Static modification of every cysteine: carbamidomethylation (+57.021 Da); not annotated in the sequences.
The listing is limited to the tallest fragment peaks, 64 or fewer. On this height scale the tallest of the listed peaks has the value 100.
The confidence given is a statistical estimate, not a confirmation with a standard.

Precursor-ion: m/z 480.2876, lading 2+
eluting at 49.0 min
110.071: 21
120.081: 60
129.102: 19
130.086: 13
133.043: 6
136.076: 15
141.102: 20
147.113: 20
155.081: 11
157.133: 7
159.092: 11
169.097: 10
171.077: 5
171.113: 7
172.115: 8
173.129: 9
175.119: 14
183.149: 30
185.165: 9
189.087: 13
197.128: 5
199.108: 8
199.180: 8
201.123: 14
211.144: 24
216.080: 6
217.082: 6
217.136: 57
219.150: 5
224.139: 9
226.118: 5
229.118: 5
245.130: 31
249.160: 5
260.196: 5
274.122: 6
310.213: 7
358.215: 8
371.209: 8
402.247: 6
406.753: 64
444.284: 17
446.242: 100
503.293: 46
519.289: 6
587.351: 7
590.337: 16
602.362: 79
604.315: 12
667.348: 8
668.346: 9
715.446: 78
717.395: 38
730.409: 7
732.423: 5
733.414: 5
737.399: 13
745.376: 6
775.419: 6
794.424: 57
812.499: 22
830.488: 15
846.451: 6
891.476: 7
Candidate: FPLVTVQR, 99%
Formula: C45H74N12O11 | Calculated monoisotopic mass: 958.5600 Da | Matched intensity: 40% | Species: Mus musculus
Peak assignments: 120.081 immonium F, 175.119 y1, 217.136 a2, 245.130 b2, 310.213 int. PLV, 358.215 b3, 402.247 y3, 406.753 y7 2+, 503.293 y4, 602.362 y5, 715.446 y6, 812.499 y7

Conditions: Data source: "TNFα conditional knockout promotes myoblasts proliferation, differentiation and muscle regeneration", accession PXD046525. Species sampled: Mus musculus. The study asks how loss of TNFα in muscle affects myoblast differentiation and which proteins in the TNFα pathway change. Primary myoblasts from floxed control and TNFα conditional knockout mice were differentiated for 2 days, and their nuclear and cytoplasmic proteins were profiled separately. The sample: material: primary myoblasts; genotype: floxed control (Tnf flox); time: 2 days differentiation; extract: cytoplasmic protein fraction. Proteins were digested with trypsin. Spectra were acquired by HCD fragmentation; the instrument was Orbitrap Exploris 480.